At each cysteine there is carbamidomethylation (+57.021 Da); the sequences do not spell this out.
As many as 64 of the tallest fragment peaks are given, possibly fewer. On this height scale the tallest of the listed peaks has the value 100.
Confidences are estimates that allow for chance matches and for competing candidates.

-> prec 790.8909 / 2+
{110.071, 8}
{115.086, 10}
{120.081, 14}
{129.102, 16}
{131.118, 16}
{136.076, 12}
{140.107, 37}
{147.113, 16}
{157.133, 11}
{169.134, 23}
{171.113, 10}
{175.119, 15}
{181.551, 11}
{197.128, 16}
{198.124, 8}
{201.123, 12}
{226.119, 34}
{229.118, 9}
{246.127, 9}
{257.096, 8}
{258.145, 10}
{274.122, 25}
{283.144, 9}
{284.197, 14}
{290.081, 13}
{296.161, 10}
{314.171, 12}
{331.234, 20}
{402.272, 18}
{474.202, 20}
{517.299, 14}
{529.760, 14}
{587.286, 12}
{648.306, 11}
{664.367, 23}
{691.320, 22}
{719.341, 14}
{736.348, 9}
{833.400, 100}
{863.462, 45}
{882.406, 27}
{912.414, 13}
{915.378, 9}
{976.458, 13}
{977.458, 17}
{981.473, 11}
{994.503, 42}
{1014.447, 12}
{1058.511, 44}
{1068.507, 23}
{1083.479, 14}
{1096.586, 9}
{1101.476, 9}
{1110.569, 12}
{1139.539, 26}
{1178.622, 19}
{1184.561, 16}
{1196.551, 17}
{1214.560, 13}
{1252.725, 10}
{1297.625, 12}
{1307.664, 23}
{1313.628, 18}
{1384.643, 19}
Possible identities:
  LCEK(+56.03)MAQFDAK(+56.03)K, probability 0.90
Elemental formula: C69H113N17O21S2
Calculated monoisotopic mass: 1579.7738 Da
Mass error: -4.2 ppm
Protein: Elongation factor 1-gamma (EEF1G, P26641)
Protein positions: 209-220
Species: Homo sapiens
Measured neutral mass: 1579.767 Da
Order taken from the database: L1-C2, A6-Q7
Annotation:
{110.071, 8} (?)
{115.086, 10} (?)
{120.081, 14} (F immonium)
{129.102, 16} (y1-H2O)
{131.118, 16} (?)
{136.076, 12} (?)
{140.107, 37} (?)
{147.113, 16} (y1)
{157.133, 11} (?)
{169.134, 23} (?)
{171.113, 10} (?)
{175.119, 15} (?)
{181.551, 11} (?)
{197.128, 16} (?)
{198.124, 8} (?)
{201.123, 12} (?)
{226.119, 34} (?)
{229.118, 9} (?)
{246.127, 9} (a2)
{257.096, 8} (?)
{258.145, 10} (?)
{274.122, 25} (b2)
{283.144, 9} (?)
{284.197, 14} (?)
{290.081, 13} (?)
{296.161, 10} (?)
{314.171, 12} (?)
{331.234, 20} (y2)
{402.272, 18} (y3)
{474.202, 20} (int(CEK(+56.03)))
{517.299, 14} (y4)
{529.760, 14} (?)
{587.286, 12} (b4)
{648.306, 11} (?)
{664.367, 23} (y5)
{691.320, 22} (?)
{719.341, 14} (?)
{736.348, 9} (?)
{833.400, 100} (?)
{863.462, 45} (y7)
{882.406, 27} (?)
{912.414, 13} (?)
{915.378, 9} (?)
{976.458, 13} (?)
{977.458, 17} (?)
{981.473, 11} (?)
{994.503, 42} (y8)
{1014.447, 12} (?)
{1058.511, 44} (?)
{1068.507, 23} (?)
{1083.479, 14} (?)
{1096.586, 9} (?)
{1101.476, 9} (?)
{1110.569, 12} (?)
{1139.539, 26} (?)
{1178.622, 19} (y9)
{1184.561, 16} (?)
{1196.551, 17} (?)
{1214.560, 13} (?)
{1252.725, 10} (?)
{1297.625, 12} (?)
{1307.664, 23} (y10)
{1313.628, 18} (?)
{1384.643, 19} (?)

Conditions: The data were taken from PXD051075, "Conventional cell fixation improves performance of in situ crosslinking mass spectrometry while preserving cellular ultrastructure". Species in the dataset: Escherichia coli and Homo sapiens. The enzyme used for digestion was trypsin. The spectra come from Orbitrap Eclipse, and fragmentation was by HCD.